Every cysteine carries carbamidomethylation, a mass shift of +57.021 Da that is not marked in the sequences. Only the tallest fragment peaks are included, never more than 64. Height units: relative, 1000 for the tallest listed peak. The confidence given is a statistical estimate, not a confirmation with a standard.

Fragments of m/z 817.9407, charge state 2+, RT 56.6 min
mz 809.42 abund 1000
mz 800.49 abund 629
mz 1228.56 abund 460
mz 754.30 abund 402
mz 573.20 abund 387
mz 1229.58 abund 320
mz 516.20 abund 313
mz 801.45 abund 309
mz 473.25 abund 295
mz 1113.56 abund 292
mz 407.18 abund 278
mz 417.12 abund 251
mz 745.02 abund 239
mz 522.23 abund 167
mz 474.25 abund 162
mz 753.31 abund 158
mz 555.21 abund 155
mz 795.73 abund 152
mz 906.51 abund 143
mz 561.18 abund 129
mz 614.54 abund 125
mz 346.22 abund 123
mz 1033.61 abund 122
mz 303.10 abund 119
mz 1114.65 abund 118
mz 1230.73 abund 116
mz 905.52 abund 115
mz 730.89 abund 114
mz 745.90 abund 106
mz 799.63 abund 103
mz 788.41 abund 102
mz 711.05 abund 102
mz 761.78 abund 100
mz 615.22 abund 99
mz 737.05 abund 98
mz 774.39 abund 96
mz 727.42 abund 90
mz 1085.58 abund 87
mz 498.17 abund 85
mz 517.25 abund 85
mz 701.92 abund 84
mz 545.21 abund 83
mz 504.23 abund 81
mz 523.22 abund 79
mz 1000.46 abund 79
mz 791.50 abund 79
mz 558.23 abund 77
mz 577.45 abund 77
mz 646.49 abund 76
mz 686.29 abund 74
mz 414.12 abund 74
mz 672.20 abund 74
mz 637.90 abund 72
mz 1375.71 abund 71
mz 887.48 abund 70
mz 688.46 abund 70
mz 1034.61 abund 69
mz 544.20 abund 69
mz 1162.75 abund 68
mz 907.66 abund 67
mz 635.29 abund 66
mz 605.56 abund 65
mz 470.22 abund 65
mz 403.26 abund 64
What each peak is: y3 +FLK at 407.18, y4 +N[Deamidated] at 522.23, y5 +L at 635.29, y6 +R at 791.50, y7 +N at 905.52, y8 +K at 1033.61, y9 +E at 1162.75, y10 2+ +E at 646.49, y11 2+ +E at 711.05, b4 at 473.25, b8 at 1000.46, b9 +L at 1113.56, b10 +N[Deamidated] at 1228.56, b11 +F at 1375.71, b11 2+ at 688.46, b12 2+ +L at 745.02, y4-H2O at 504.23, y6-NH3 at 774.39, y7-H2O at 887.48, a9 at 1085.58, y8 13C at 1034.61, b9 13C at 1114.65, b10 13C at 1229.58
Best hit: LTEEEKNRLN[Deamidated]FLK, 99%
PTMs: deamidation on N10; Molecular formula: C72H119N19O24; Calculated mass: 1633.8675 Da; Share of listed intensity explained: 34%; Observed mass: 1633.867 Da; Residues the ladder does not order: L1-T2

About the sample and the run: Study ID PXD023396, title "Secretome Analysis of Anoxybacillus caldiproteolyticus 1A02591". The sample is from Thermaerobacillus caldiproteolyticus. Conditions of this sample: strain: 1A02591; material: culture supernatant (secretome); medium: casein medium (0.3% casein, 0.2% yeast extract, artificial seawater, pH 7.5); time: 12 h growth at 55°C; extract: TCA/acetone precipitated proteins, trypsin digest; genome: JAEILW000000000. Cleaved with trypsin. MS instrument: LTQ Orbitrap Elite | fragmentation: CID. Expect fragment mass errors of up to 0.5 m/z.